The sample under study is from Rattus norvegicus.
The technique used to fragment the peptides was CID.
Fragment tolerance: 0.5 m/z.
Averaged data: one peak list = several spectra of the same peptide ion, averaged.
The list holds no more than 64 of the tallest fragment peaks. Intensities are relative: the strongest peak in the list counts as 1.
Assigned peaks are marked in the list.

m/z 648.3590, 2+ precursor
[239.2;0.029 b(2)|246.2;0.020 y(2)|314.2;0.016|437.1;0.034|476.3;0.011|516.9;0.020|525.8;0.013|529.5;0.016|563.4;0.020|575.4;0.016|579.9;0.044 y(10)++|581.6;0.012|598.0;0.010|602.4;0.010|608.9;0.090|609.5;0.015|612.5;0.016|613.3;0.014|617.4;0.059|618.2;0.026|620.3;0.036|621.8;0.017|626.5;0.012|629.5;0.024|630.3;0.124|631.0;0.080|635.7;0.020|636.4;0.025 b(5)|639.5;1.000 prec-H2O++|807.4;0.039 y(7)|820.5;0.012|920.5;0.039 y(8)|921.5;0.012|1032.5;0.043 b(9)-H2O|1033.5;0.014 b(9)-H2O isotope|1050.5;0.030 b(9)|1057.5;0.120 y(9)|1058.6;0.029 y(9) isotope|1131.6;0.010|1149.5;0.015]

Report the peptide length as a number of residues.
The peptide is 11 residues long.

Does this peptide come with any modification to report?
No modifications to list.

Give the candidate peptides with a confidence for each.
HTHLFALTEVK
Reliability: 99%

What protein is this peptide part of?
T-kininogen 2 (P08932), residues 172 to 182.

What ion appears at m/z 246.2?
Ion y(2) is the peak at m/z 246.2: the last 2 residues (VK), charge 1+.

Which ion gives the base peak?
m/z 639.5 is assigned as prec-H2O++, that is, the whole peptide after loss of water.

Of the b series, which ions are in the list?
b2, b5 and b9.